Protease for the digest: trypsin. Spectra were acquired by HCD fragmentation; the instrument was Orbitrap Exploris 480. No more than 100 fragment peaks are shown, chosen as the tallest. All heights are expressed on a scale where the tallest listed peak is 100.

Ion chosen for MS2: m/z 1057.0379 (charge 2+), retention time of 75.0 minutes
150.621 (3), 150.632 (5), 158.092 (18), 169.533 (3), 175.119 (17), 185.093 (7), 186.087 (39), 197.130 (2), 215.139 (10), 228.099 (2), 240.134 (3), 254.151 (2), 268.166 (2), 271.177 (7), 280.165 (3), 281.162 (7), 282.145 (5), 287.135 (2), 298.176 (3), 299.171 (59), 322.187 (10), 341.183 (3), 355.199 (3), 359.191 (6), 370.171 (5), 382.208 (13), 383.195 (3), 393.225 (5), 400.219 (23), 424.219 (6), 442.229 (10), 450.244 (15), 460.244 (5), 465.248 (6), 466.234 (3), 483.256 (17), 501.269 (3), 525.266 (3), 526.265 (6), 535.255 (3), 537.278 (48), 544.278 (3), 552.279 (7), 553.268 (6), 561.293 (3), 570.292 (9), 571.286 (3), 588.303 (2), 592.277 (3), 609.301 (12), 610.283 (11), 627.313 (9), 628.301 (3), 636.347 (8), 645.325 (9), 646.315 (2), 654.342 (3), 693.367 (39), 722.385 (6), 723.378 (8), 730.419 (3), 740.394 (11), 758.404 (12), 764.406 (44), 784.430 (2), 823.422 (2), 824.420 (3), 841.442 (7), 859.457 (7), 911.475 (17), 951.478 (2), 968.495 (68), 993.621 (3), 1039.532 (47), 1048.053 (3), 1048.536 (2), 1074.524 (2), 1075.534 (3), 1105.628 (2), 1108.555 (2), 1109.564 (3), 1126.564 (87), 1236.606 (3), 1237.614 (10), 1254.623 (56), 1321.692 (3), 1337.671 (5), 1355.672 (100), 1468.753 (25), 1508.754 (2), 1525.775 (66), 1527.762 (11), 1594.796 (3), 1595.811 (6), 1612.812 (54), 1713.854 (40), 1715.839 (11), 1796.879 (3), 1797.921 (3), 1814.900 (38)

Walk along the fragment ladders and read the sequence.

The precursor at m/z 1057.0379 with charge 2+ has a neutral mass of 2112.061 Da.

y ladder (C-terminus first), start = water + proton (19.018):
y1 175.119: +156.101 = R
y2 322.187: +147.068 = F
y3 393.225: +71.038 = A
y4 450.244: +57.019 = G
y5 537.278: +87.034 = S
y6 636.347: +99.069 = V
y7 693.367: +57.020 = G
y8 764.406: +71.039 = A
y9 911.475: +147.069 = F
y10 968.495: +57.020 = G
y11 1039.532: +71.037 = A
y12 1126.564: +87.032 = S
y13 1254.623: +128.059 = Q
y14 1355.672: +101.049 = T
y15 1468.753: +113.081 = L/I
y16 1525.775: +57.022 = G
y17 1612.812: +87.037 = S
y18 1713.854: +101.042 = T
y19 1814.900: +101.046 = T
Final y -> MH+: 298.17 = an unassigned stretch

Start at 1.007 (a proton) and follow the b series from the N-terminus:
b2 186.087: +185.080 = a gap, perhaps A + N, or G + Q
b3 299.171: +113.084 = L/I
b4 400.219: +101.048 = T
b5 501.269: +101.050 = T
b6 588.303: +87.034 = S
b7 645.325: +57.022 = G
b8 758.404: +113.079 = L/I
b9 859.457: +101.053 = T

Putting the steps together: [185.080 Da]LTTSGLTQSAGFAGVSGAFR. This is not a full sequence. Leu and Ile weigh the same, so both are written L.

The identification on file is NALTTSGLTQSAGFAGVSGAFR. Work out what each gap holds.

185.080 Da is NA, whose residues add up to 185.080.
Its calculated mass is 2112.060 Da, and the precursor gives 2112.061.

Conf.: very strong
Annotation: 158.092: a(2), 175.119: y(1), 186.087: b(2), 197.130: int(LT-H2O), 215.139: int(LT), 271.177: a(3), 281.162: b(3)-H2O, 282.145: b(3)-NH3, 287.135: int(QSA), 299.171: b(3), 322.187: y(2), 359.191: int(TSGL), 382.208: b(4)-H2O, 383.195: b(4)-NH3, 393.225: y(3), 400.219: b(4), 450.244: y(4), 483.256: b(5)-H2O, 501.269: b(5), 537.278: y(5), 570.292: b(6)-H2O, 588.303: b(6), 627.313: b(7)-H2O, 636.347: y(6), 645.325: b(7), 693.367: y(7), 740.394: b(8)-H2O, 758.404: b(8), 764.406: y(8), 841.442: b(9)-H2O, 859.457: b(9), 911.475: y(9), 968.495: y(10), 1039.532: y(11), 1108.555: y(12)-H2O, 1126.564: y(12), 1236.606: y(13)-H2O, 1254.623: y(13), 1337.671: y(14)-H2O, 1355.672: y(14), 1468.753: y(15), 1508.754: y(16)-NH3, 1525.775: y(16), 1594.796: y(17)-H2O, 1612.812: y(17), 1713.854: y(18), 1796.879: y(19)-H2O, 1814.900: y(19)